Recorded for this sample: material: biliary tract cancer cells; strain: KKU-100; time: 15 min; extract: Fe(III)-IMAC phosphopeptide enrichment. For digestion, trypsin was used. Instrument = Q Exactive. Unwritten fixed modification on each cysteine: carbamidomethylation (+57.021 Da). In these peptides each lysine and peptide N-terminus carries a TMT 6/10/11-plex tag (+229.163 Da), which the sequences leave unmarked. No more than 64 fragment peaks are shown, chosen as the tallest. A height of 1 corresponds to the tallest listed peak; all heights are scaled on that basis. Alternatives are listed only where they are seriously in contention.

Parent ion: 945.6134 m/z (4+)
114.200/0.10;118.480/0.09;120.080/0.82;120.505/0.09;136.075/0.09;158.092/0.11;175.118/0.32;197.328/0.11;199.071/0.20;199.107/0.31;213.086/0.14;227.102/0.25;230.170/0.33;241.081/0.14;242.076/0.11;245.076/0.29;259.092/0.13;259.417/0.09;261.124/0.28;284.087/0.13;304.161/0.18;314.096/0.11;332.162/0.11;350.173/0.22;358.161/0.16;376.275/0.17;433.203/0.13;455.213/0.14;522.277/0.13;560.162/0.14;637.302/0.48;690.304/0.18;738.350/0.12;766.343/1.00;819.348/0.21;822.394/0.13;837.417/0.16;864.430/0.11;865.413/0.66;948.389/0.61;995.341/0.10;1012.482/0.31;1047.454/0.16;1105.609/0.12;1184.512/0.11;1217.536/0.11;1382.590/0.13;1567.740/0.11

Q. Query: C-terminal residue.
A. R = arginine.

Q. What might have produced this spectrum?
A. YEDEVFGDS[Phospho]EPELDEES[Phospho]EDEVEEEQEER
How sure: 99%

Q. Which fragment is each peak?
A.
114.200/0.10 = none;118.480/0.09 = none;120.080/0.82 = immonium F;120.505/0.09 = none;136.075/0.09 = immonium Y;158.092/0.11 = y1-NH3;175.118/0.32 = y1;197.328/0.11 = none;199.071/0.20 = none;199.107/0.31 = int(EP-CO);213.086/0.14 = none;227.102/0.25 = int(EP);230.170/0.33 = cleaved tag;241.081/0.14 = int(EE-H2O);242.076/0.11 = none;245.076/0.29 = int(ED);259.092/0.13 = int(EE);259.417/0.09 = none;261.124/0.28 = none;284.087/0.13 = none;304.161/0.18 = y2;314.096/0.11 = none;332.162/0.11 = none;350.173/0.22 = none;358.161/0.16 = int(ELD);376.275/0.17 = none;433.203/0.13 = y3;455.213/0.14 = int(PELD);522.277/0.13 = b2;560.162/0.14 = none;637.302/0.48 = b3;690.304/0.18 = y5;738.350/0.12 = a4;766.343/1.00 = b4;819.348/0.21 = y6;822.394/0.13 = none;837.417/0.16 = a5;864.430/0.11 = none;865.413/0.66 = b5;948.389/0.61 = y7;995.341/0.10 = none;1012.482/0.31 = b6;1047.454/0.16 = y8;1105.609/0.12 = none;1184.512/0.11 = none;1217.536/0.11 = none;1382.590/0.13 = b10-H3PO4;1567.740/0.11 = none

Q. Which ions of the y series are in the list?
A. y1, y2, y3, y5, y6, y7 and y8.